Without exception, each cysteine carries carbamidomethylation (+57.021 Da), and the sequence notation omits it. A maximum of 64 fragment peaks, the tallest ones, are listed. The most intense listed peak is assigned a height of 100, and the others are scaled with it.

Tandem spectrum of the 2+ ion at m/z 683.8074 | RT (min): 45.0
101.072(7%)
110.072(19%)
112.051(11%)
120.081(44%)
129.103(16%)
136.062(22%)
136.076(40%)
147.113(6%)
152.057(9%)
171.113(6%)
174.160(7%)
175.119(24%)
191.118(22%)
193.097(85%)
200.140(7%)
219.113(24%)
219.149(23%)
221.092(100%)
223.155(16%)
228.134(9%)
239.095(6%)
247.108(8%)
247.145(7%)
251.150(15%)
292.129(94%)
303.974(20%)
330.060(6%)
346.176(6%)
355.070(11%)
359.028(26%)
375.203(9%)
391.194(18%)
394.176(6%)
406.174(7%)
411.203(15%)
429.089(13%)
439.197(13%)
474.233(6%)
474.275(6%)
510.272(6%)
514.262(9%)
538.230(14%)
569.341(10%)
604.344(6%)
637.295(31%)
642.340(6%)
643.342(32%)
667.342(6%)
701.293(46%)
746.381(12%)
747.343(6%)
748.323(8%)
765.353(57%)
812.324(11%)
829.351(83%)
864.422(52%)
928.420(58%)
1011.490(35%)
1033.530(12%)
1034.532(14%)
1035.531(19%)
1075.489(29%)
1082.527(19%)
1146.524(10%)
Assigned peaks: 175.12 -> y(1) +R, 391.19 -> y(3) +SE, 538.23 -> y(4) +M(+15.99), 701.29 -> y(5) +Y, 829.35 -> y(6) +Q, 928.42 -> y(7) +V, 1075.49 -> y(8) +F, 1146.52 -> y(9) +A, 221.09 -> b(2) +GY, 292.13 -> b(3) +A, 439.20 -> b(4) +F, 474.23 -> y(4)-64, 637.30 -> y(5)-64, 765.35 -> y(6)-64, 812.32 -> y(6)-17, 406.17 -> y(6)-18^2, 864.42 -> y(7)-64, 1011.49 -> y(8)-64, 1082.53 -> y(9)-64, 193.10 -> a(2), 411.20 -> a(4), 191.12 -> int AF-28, 200.14 -> int VQ-28, 219.11 -> int AF, 219.15 -> int FV-28, 228.13 -> int VQ, 247.15 -> int FV, 375.20 -> int FVQ, 101.07 -> Q immonium, 120.08 -> F immonium, 136.08 -> Y immonium
Ranked matches:
#1 GYAFVQYM(+15.99)SER (99%)
Modifications: oxidation on M8; Chemical formula: C61H87N15O19S; Theoretical neutral mass: 1365.6023 Da; Mass error: -1.5 ppm; Explained intensity: 72%; Bond coverage: 8 of 10; Protein's organism: Mus musculus; Precursor neutral mass: 1365.600 Da; Order not fixed by the main ion series: G1-Y2, S9-E10

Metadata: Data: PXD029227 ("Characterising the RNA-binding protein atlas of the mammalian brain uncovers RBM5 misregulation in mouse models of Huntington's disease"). Sampled organism(s): Mus musculus. Recorded for this sample: material: brain hemisphere dissociated cells; genotype: wild type (R6/2 littermate); treatment: UV cross-linked (254 nm); extract: oligo(dT) pull-down of RNA-bound peptides; method: Q Exactive HF, C18 nanoLC, DDA. The proteins had been digested by trypsin. These are HCD spectra.